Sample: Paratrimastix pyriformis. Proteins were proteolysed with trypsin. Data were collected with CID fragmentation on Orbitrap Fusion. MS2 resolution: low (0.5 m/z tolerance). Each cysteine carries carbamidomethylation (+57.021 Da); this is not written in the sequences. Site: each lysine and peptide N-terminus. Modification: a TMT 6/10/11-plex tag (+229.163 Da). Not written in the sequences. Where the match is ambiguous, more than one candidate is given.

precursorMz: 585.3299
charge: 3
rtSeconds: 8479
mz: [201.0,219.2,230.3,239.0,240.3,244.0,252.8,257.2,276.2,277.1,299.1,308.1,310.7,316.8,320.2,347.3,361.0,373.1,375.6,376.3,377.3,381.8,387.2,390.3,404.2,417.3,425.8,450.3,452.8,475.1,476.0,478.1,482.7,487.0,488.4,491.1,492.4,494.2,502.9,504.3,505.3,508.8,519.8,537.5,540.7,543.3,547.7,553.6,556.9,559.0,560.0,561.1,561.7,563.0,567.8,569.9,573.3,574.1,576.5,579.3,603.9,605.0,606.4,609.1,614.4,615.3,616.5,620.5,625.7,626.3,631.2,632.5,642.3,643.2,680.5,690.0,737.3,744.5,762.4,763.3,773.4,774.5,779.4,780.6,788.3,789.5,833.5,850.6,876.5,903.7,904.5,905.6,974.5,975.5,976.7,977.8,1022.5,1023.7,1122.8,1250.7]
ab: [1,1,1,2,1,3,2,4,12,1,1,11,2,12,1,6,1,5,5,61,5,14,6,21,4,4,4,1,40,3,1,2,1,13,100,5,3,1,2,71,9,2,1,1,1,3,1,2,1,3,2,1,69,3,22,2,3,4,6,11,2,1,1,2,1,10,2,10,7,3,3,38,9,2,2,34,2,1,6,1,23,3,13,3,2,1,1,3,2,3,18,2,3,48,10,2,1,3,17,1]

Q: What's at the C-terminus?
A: Lysine, written K.

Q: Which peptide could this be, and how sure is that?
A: VDVVMMAFQQK
Posterior probability: 99%

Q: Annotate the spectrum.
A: y1 +K at 376.3; y2 +Q at 504.3; y3 +Q at 632.5; y3^2 at 316.8; y4 +F at 779.4; y4^2 at 390.3; y5 +A at 850.6; y5^2 at 425.8; b3 +VDV at 543.3; b4 +V at 642.3; b5 +M at 773.4; b5^2 at 387.2; b6 +M at 904.5; b6^2 at 452.8; b7 +A at 975.5; b7^2 at 488.4; b8^2 +F at 561.7; b10^2 +QQ at 690.0; y3-NH3 at 615.3; y4-NH3 at 762.4; precursor-H2O^3 at 579.3; y1 13C at 377.3; y2 13C at 505.3; y3-NH3 13C at 616.5; b4 13C at 643.2; y4-NH3 13C at 763.3; b5 13C at 774.5; y4 13C at 780.6; b6 13C at 905.6; b7 13C at 976.7

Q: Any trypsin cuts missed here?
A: Zero.

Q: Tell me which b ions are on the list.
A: b3, b4, b5, b6, b7, b8 and b10.

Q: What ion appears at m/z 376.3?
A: Peak at m/z 376.3, assigned y1: the last residue (K), charge 1+.